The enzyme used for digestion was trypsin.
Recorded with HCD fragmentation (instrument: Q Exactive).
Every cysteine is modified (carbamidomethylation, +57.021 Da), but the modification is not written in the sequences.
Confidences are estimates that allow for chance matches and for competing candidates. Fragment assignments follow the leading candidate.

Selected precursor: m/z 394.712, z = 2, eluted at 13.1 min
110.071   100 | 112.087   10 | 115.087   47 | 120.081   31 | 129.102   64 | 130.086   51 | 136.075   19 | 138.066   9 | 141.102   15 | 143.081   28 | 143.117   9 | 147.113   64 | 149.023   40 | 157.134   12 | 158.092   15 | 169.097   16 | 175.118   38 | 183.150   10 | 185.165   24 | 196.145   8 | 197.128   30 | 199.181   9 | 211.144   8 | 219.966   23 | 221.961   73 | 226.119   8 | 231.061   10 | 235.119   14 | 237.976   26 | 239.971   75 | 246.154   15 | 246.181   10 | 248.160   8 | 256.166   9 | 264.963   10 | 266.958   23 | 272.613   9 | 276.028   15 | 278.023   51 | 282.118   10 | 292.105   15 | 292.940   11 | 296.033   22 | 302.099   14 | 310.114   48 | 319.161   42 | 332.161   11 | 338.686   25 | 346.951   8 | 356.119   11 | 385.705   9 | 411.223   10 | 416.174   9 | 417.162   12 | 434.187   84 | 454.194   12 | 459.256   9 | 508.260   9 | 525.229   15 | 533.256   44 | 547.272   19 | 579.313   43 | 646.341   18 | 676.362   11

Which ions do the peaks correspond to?
a2+ at 115.09 | y1-H2O+ at 129.10 | y1-NH3+ at 130.09 | b2+ at 143.08 | y1+ at 147.11 | b3+ at 256.17 | y3+ at 319.16 | precursor-H2O++ at 385.71 | y4-H2O+ at 416.17 | y4-NH3+ at 417.16 | y4+ at 434.19 | y5+ at 533.26 | y6+ at 646.34

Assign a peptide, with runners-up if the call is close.
- AALVN(+0.98)GDK (prob. 0.99)